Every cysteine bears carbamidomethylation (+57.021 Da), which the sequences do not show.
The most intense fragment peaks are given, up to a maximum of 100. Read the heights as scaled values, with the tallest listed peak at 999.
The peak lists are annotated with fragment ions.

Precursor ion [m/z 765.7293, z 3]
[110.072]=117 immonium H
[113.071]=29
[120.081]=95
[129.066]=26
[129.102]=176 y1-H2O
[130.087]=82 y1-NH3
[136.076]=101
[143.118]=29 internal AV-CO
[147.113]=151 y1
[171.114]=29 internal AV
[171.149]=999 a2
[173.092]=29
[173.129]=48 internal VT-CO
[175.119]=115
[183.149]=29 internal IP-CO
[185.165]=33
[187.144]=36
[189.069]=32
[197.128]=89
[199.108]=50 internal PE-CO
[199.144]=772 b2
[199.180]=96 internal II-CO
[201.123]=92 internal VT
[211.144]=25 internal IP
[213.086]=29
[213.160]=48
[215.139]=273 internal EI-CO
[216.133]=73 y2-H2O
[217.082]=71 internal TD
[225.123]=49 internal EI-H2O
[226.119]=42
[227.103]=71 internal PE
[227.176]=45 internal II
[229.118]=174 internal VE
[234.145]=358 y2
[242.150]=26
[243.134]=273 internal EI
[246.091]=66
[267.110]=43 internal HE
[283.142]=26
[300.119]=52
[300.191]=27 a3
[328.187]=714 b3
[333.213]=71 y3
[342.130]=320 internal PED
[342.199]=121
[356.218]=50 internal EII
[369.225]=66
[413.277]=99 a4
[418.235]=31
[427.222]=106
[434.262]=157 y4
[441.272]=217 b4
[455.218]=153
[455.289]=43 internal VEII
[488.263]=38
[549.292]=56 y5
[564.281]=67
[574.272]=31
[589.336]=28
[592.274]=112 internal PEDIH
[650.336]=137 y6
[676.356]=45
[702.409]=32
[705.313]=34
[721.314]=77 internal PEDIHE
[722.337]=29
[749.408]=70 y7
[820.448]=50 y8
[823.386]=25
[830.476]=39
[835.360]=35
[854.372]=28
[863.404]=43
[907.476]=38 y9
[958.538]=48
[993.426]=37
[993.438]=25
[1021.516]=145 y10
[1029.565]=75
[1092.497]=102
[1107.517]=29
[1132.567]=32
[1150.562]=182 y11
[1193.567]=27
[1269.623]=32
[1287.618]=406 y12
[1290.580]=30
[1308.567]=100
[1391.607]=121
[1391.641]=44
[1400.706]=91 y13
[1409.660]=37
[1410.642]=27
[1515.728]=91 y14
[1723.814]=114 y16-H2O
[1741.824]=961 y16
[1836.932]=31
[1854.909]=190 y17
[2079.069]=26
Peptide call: VVEIIPEDIHENSAVTDTVSK
Estimated probability: 99%
Mods: none
Molecular formula: C99H163N25O37
Calculated mass: 2294.1642 Da
Explained intensity: 76%
Backbone bonds with an ion: 18 of 20
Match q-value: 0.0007
Observed mass: 2294.166 Da
Order taken from the database: P6-E7

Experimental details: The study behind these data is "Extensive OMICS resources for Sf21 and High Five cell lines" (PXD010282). Species listed for the study: Spodoptera frugiperda and Trichoplusia ni. Sample conditions: strain: Sf21; material: cells; extract: tryptic peptides, high pH reversed-phase prefractionated; method: MaxQuant Andromeda peak list, HCD FTMS. Peptides were generated by digestion with trypsin. Fragments with a clear isotope pattern were recalculated as singly charged ions.